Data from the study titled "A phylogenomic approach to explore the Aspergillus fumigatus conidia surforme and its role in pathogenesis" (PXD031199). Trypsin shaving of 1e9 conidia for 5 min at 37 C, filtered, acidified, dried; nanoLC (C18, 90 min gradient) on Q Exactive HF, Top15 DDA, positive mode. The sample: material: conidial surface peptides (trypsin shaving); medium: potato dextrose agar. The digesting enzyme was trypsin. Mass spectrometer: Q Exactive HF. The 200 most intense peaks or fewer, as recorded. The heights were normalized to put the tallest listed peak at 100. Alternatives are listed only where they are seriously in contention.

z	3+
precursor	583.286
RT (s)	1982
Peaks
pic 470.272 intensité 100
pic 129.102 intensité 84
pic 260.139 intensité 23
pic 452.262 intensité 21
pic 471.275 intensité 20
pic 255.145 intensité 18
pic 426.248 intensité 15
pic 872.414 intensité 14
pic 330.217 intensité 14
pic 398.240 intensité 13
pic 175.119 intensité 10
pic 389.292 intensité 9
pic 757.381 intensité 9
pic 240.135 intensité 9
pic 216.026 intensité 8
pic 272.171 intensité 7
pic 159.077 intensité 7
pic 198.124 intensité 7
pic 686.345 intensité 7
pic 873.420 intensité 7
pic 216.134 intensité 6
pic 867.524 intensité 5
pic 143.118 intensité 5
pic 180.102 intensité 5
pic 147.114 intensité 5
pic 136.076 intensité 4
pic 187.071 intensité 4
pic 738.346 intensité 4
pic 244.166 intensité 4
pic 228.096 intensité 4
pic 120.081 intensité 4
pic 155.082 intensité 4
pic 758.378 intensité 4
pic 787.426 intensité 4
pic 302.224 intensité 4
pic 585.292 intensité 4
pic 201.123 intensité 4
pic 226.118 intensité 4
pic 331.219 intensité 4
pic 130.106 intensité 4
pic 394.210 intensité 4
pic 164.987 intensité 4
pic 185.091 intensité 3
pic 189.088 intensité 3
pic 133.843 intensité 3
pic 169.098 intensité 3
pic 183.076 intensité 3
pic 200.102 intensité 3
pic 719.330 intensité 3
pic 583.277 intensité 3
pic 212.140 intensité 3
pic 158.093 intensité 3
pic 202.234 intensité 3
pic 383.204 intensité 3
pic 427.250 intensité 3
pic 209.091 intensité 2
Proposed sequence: GSKGTSTEKDATDPTPR
Estimated confidence: near certain
Chemical formula: C70H118N22O30 | Calculated mass: 1746.8384 Da | Bond coverage: 8 of 16 | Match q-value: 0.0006 | Protein match: MFS transporter, putative (NFIA_064420, A1D6D4) | Location: 229-245 | Order not shown by the fragments: G1-K3, G4-K9, P14-T15
Fragment matches: 158.093 y1-NH3, 159.077 int(GT), 175.119 y1, 187.071 int(DA), 189.088 int(TS), 198.124 int(SK-H2O), 216.134 int(SK), 255.145 b3-H2O, 272.171 y2, 452.262 y4-H2O, 470.272 y4, 471.275 y4 13C, 585.292 y5, 686.345 y6, 738.346 y14²⁺, 757.381 y7, 758.378 y7 13C, 872.414 y8, 873.420 y8 13C